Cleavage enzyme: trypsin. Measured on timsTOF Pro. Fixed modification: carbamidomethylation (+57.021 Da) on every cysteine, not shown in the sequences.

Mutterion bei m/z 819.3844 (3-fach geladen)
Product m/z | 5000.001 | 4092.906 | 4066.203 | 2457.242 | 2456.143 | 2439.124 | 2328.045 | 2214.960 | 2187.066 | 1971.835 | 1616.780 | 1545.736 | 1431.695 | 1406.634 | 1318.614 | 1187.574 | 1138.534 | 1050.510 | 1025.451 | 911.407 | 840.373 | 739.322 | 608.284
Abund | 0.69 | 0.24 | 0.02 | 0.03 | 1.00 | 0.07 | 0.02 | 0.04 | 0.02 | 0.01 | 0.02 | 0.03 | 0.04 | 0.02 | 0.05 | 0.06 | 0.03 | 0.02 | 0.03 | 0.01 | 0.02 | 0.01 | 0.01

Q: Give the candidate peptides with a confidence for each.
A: KLNESSEYVHMLNATMCATTR
Conf.: 99%
Also possible: none close

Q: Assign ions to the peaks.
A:
| m/z | ion |
|---|---|
| 608.284 | y_5 |
| 739.322 | y_6 |
| 840.373 | y_7 |
| 911.407 | y_8 |
| 1025.451 | y_9 |
| 1138.534 | y_10 |
| 1406.634 | y_12 |
| 2214.960 | y_19 |
| 2328.045 | y_20 |
| 1050.510 | b_9 |
| 1187.574 | b_10 |
| 1318.614 | b_11 |
| 1431.695 | b_12 |
| 1545.736 | b_13 |
| 1616.780 | b_14 |
| 2456.143 | p |

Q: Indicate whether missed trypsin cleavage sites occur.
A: Uncut after K1; total 1.

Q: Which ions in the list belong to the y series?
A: y5, y6, y7, y8, y9, y10, y12, y19 and y20.

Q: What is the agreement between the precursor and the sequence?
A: m/z calculated: 819.3837. Resulting error: +0.8 ppm.

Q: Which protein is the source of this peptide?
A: serine--tRNA ligase (EDS130_LOCUS10257, A0A814GAL6, Adineta ricciae), residues 414 to 434 (shared; other genes: 3).